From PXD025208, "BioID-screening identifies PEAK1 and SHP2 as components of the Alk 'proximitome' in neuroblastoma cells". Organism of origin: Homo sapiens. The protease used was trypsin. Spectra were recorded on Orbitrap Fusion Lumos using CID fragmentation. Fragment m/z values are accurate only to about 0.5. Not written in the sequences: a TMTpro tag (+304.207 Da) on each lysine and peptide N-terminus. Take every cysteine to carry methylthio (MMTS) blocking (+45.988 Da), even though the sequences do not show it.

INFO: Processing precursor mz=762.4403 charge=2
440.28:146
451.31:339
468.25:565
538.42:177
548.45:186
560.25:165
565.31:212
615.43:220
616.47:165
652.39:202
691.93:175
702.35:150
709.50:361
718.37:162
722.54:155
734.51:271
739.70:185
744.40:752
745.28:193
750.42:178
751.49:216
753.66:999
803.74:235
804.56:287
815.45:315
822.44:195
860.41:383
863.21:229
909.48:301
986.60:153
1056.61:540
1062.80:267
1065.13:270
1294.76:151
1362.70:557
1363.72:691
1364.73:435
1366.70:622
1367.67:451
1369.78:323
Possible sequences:
  YFSLGNSK (confidence 0.99)
Mods: only the fixed ones | Monoisotopic mass: 1522.8641 Da | Share of listed intensity explained: 39% | Backbone bonds with an ion: 7 of 7 | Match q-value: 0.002 | From protein: SH2 domain-containing adapter protein B (SHB, Q15464) | Protein positions: 8-15 | Order not fixed by the main ion series: none
Peak assignments: 440.28 a(1); 451.31 y(1); 468.25 b(1); 538.42 y(2); 615.43 b(2); 652.39 y(3); 702.35 b(3); 709.50 y(4); 753.66 p-H2O++; 804.56 y(5)-H2O; 815.45 b(4); 822.44 y(5); 909.48 y(6); 986.60 b(6); 1056.61 y(7)